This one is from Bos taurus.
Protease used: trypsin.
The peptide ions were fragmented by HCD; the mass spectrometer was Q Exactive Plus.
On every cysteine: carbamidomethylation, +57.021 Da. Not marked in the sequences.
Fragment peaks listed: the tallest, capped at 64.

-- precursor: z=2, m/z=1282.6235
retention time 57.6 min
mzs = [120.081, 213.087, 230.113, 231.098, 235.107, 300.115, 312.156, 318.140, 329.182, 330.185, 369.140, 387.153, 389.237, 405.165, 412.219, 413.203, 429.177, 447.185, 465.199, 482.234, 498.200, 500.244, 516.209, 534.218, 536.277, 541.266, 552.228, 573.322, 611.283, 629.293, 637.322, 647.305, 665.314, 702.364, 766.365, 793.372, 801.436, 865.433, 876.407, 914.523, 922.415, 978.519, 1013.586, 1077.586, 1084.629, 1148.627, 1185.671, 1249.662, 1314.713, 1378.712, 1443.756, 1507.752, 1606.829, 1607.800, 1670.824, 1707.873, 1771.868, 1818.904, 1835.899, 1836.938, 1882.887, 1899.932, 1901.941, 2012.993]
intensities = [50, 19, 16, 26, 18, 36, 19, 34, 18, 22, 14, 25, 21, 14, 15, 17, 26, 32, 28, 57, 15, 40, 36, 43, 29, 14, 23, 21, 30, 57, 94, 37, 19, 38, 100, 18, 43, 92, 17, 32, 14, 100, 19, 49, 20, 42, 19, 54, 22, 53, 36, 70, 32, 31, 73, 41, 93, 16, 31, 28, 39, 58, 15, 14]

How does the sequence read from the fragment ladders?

The precursor ion at m/z 1282.6235 carries charge 2+, so its neutral mass is 2563.232 Da.

Reading the y ions from the C-terminus, with water plus a proton (19.018) as the start:
y ion 389.237: +370.219 = a stretch that the mass alone does not identify
y ion 536.277: +147.040 = M(+15.99)
y ion 637.322: +101.045 = T
y ion 766.365: +129.043 = E
y ion 865.433: +99.068 = V
y ion 978.519: +113.086 = L/I
y ion 1077.586: +99.067 = V
y ion 1148.627: +71.041 = A
y ion 1249.662: +101.035 = T
y ion 1378.712: +129.050 = E
y ion 1507.752: +129.040 = E
y ion 1670.824: +163.072 = Y
y ion 1771.868: +101.044 = T
y ion 1899.932: +128.064 = Q
Spacing between the final y ion and MH+: 664.31 = a stretch that the mass alone does not identify

In the b series, reading runs from the N-terminus and begins at a proton (1.007):
b2 235.107: +234.100 = a gap (could be A + Y, or F + S, or H + P, in either order)
b4 465.199: +230.092 = a gap (could be E + T, or M + V, in either order)
b5 552.228: +87.029 = S
b6 665.314: +113.086 = L/I
b7 793.372: +128.058 = Q

That gives [gap 234.100][gap 230.092]SLQTYEETAVLVETM[+15.9949][gap 370.219]; these steps do not settle the rest. I and L are not distinguished.

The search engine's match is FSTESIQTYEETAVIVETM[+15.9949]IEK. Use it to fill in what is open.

234.100 = FS (calculated 234.100)
230.092 = TE (calculated 230.090)
370.219 = IEK (calculated 370.222)
Total: 2563.225 Da calculated, 2563.232 Da from the precursor.

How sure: 0.99
Matched peaks:
978.52,y8
766.37,y6
637.32,y5
1771.87,y15
865.43,y7
1670.82,y14
1507.75,y13
1899.93,y16
1249.66,y11
1378.71,y12
120.08,immonium F
1077.59,y9
801.44,y7-CH4SO
534.22,b5-H2O
1148.63,y10
1707.87,y15-CH4SO
1882.89,y16-NH3
702.36,y6-CH4SO
647.31,b6-H2O
1443.76,y13-CH4SO
318.14,b3-H2O
914.52,y8-CH4SO
447.19,b4-H2O
1606.83,y14-CH4SO
536.28,y4
465.20,b4
231.10,internal-TE
552.23,b5
1314.71,y12-CH4SO
573.32,y5-CH4SO
389.24,y3
1084.63,y10-CH4SO
1185.67,y11-CH4SO
213.09,internal-TE-H2O
665.31,b6
1013.59,y9-CH4SO
793.37,b7
329.18,internal-SIQ
235.11,b2
876.41,b8-H2O
230.11,internal-QT
2012.99,y17